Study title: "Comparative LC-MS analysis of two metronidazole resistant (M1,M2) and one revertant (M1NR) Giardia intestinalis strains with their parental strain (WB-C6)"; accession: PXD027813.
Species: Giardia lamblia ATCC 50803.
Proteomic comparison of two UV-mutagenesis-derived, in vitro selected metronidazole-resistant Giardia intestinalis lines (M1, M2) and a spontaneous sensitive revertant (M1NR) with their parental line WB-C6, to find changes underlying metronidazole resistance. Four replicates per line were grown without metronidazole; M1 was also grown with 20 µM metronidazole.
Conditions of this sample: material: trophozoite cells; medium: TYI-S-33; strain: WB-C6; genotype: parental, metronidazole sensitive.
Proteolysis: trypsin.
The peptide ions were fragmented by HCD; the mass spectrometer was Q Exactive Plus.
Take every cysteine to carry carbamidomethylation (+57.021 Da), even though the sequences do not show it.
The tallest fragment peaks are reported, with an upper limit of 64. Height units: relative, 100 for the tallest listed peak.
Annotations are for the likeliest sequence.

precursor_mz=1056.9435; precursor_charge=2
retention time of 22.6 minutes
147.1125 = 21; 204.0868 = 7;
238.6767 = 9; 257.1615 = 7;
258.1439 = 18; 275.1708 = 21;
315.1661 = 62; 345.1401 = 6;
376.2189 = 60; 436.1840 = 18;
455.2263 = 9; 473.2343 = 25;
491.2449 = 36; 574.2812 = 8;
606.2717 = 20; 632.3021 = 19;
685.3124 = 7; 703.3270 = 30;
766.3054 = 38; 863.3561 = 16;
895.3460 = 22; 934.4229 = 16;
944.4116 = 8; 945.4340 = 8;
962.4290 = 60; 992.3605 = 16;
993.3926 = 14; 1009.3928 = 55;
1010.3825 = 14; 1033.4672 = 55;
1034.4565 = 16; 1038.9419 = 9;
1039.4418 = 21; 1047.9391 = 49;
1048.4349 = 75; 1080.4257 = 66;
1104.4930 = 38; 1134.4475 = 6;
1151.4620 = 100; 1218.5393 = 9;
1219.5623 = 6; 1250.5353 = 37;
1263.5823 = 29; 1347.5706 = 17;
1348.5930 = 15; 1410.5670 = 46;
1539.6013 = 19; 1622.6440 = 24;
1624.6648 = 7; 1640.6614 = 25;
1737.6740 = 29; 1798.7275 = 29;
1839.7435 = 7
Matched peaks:
y10+	1151.4620
p-NH3++	1048.4349
y9+	1080.4257
b3+	315.1661
b9+	962.4290
y3+	376.2189
y8+	1009.3928
b10+	1033.4672
p-H2O++	1047.9391
y12+	1410.5670
b11+	1104.4930
y6+	766.3054
y11+	1250.5353
y4+	491.2449
b7+	703.3270
y16+	1798.7275
b16+	1737.6740
y14+	1640.6614
b5+	473.2343
b15+	1622.6440
y7+	895.3460
y2+	275.1708
y1+	147.1125
y5+	606.2717
y13+	1539.6013
y2-NH3+	258.1439
b13+	1347.5706
b8+	863.3561
a9+	934.4229
y8-NH3+	992.3605
b5-H2O+	455.2263
b12+	1218.5393
b6+	574.2812
b9-H2O+	944.4116
b7-H2O+	685.3124
y2-H2O+	257.1615
internal DTQ	345.1401
y10-NH3+	1134.4475
Candidate: KADGTTECVAANECDDTQK, 99%
Mods: only the fixed ones | Molecular formula: C81H133N25O37S2 | Protein: VSP with INR (GL50803_0014586, A0A644F893) | Protein's organism: Giardia intestinalis | Measured neutral mass: 2111.872 Da | Order taken from the database: K1-D3, G4-T5